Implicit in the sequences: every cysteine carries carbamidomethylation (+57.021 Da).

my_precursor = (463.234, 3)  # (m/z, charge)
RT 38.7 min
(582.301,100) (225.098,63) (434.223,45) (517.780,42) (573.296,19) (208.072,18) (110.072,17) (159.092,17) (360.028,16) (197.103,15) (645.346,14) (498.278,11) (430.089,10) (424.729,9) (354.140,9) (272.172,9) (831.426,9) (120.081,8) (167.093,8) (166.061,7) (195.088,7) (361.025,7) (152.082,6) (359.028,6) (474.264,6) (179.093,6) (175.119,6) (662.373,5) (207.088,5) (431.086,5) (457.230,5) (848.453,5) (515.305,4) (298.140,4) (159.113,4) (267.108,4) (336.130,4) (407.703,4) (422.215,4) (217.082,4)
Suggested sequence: SHESVWFSRPR (0.99)
Elemental formula: C62H90N20O17; Calculated monoisotopic mass: 1386.6793 Da; Matched intensity: 79%; Backbone bonds with an ion: 9 of 10; Source protein: 40s ribosomal protein s11 (A0A0F7SWC9); Protein positions: 7-17; Protein's organism: Phaffia rhodozyma; Cleavage: one end was not made by the enzyme
Fragment assignments:
(582.301,100) [y9²⁺] (225.098,63) [b2] (434.223,45) [y10³⁺] (517.780,42) [y8²⁺] (573.296,19) [y9-H2O²⁺] (208.072,18) [unknown] (110.072,17) [immonium H] (159.092,17) [immonium W] (360.028,16) [unknown] (197.103,15) [a2] (645.346,14) [y5-NH3] (498.278,11) [y4-NH3] (430.089,10) [unknown] (424.729,9) [y6²⁺] (354.140,9) [b3] (272.172,9) [y2] (831.426,9) [y6-NH3] (120.081,8) [immonium F] (167.093,8) [unknown] (166.061,7) [unknown] (195.088,7) [unknown] (361.025,7) [unknown] (152.082,6) [unknown] (359.028,6) [unknown] (474.264,6) [y7²⁺] (179.093,6) [unknown] (175.119,6) [y1] (662.373,5) [y5] (207.088,5) [b2-H2O] (431.086,5) [unknown] (457.230,5) [parent-H2O³⁺] (848.453,5) [y6] (515.305,4) [y4] (298.140,4) [unknown] (159.113,4) [unknown] (267.108,4) [internal-HE] (336.130,4) [b3-H2O] (407.703,4) [unknown] (422.215,4) [unknown] (217.082,4) [internal-ES]

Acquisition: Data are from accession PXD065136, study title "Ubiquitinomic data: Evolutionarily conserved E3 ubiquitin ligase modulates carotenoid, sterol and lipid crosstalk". Sample origin: Phaffia rhodozyma. Sample details: strain: CBS 6938; material: cells; time: 12 h culture; extract: K-ε-GG ubiquitin remnant peptide enrichment. Digestion enzyme: trypsin. How were the spectra acquired? On Q Exactive HF-X, using HCD.